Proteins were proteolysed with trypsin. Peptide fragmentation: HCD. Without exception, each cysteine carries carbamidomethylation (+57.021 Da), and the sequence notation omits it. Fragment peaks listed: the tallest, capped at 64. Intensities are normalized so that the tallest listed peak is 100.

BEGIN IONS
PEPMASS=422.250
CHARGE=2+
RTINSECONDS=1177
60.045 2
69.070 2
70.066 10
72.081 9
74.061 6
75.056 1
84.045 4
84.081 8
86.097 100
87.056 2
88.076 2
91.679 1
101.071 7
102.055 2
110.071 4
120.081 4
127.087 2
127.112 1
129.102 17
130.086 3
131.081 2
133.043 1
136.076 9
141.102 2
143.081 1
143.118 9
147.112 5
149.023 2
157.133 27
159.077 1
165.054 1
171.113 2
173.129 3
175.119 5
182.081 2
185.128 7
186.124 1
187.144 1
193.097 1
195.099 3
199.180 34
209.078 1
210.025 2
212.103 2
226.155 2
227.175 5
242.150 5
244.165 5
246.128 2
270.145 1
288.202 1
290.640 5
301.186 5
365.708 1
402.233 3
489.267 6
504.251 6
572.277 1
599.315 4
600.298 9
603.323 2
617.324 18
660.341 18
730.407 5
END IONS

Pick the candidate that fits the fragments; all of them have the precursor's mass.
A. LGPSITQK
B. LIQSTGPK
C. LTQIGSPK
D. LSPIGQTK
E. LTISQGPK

The answer is B. Ion matches (b and y): 4 for A, 9 for B, 4 for C, 3 for D and 5 for E.

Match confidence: firm
Peak labels: imm S at 60.045 | imm P at 70.066 | imm T at 74.061 | imm Q-NH3 at 84.045 | imm K-NH3 at 84.081 | imm L/I at 86.097 | imm Q at 101.071 | y1-H2O at 129.102 | y1-NH3 at 130.086 | internal-TG-CO at 131.081 | y1 at 147.112 | internal-TG at 159.077 | a2 at 199.180 | y2-H2O at 226.155 | b2 at 227.175 | internal-IQ at 242.150 | y2 at 244.165 | y3 at 301.186 | y7 2+ at 365.708 | y4 at 402.233 | y5 at 489.267 | y6-H2O at 599.315 | y6-NH3 at 600.298 | y6 at 617.324 | y7 at 730.407